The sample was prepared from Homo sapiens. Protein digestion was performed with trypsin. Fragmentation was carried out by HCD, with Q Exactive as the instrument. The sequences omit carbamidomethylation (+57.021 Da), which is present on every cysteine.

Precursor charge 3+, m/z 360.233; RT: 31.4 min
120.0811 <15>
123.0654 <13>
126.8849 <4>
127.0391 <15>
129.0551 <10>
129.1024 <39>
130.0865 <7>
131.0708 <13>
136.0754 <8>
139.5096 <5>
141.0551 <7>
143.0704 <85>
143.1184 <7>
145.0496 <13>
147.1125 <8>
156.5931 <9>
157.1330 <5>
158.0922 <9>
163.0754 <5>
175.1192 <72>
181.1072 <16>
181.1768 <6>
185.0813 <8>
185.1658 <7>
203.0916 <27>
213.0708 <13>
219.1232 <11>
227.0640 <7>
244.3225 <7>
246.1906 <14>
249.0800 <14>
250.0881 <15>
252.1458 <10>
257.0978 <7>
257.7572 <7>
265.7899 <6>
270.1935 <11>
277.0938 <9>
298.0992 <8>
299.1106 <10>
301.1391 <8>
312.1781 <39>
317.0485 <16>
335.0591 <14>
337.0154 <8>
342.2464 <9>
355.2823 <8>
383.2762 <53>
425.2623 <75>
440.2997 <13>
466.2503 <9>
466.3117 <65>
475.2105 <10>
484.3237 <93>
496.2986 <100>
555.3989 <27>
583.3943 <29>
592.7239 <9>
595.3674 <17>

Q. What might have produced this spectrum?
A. {"RLITVALHR": "99%"}

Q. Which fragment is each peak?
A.
y4	496.2986
b4	484.3237
y3	425.2623
y1	175.1192
b4-H2O	466.3117
b3	383.2762
y2	312.1781
b5	583.3943
a5	555.3989
y5	595.3674
b2	270.1935
y2²⁺	156.5931
y1-NH3	158.0922
a3	355.2823